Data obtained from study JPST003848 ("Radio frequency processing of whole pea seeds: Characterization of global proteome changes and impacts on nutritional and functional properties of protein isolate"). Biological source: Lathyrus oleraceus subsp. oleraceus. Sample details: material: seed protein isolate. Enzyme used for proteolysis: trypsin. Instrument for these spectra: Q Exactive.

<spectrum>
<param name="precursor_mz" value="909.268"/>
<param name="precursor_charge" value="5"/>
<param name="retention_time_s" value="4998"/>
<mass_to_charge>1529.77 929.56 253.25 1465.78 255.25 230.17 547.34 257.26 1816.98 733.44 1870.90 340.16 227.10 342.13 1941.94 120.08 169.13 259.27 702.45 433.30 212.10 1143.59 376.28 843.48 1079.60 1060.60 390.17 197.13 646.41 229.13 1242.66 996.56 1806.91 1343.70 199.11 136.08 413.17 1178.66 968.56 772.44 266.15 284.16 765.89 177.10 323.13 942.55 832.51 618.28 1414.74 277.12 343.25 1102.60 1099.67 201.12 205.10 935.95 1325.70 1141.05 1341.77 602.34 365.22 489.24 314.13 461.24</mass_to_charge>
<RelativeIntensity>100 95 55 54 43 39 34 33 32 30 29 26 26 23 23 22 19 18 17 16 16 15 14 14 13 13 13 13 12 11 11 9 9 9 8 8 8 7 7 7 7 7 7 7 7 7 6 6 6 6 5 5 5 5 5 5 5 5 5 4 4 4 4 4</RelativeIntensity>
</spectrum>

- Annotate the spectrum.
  [(120.08, "imm(F)"), (136.08, "imm(Y)"), (169.13, "PV-28 internal"), (177.10, "GF-28 internal"), (197.13, "PV internal"), (199.11, "PE-28 internal"), (201.12, "VT internal"), (205.10, "GF internal"), (212.10, "PN internal"), (227.10, "PE internal"), (230.17, "whole tag"), (266.15, "PVS-18 internal"), (277.12, "FE internal"), (284.16, "PVS internal"), (340.16, "PNQ internal"), (342.13, "DPE internal"), (376.28, "y1"), (390.17, "PEY internal"), (413.17, "ADPE internal"), (433.30, "y2"), (489.24, "PEYV internal"), (547.34, "y3"), (618.28, "PEYVE internal"), (646.41, "y4"), (702.45, "b2"), (733.44, "y5"), (832.51, "y6"), (929.56, "y7"), (935.95, "b12(2+)"), (968.56, "a4"), (996.56, "b4"), (1079.60, "b5-64"), (1099.67, "y9"), (1141.05, "b16(2+)"), (1143.59, "b5"), (1178.66, "b6-64"), (1242.66, "b6"), (1325.70, "b7-18"), (1343.70, "b7"), (1414.74, "b8"), (1465.78, "b9-64"), (1529.77, "b9"), (1806.91, "b12-64"), (1870.90, "b12"), (1941.94, "b13")]

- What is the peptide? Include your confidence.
  [+229.1629]-K[+229.1629]DMYM[+15.9949]VTADPEDAPNQPEYVEVGFELGIPVSVNGK[+229.1629]
Posterior probability: 85%
Next best: [+229.1629]-K[+229.1629]DM[+15.9949]YMVTADPEDAPNQPEYVEVGFELGIPVSVNGK[+229.1629] 10%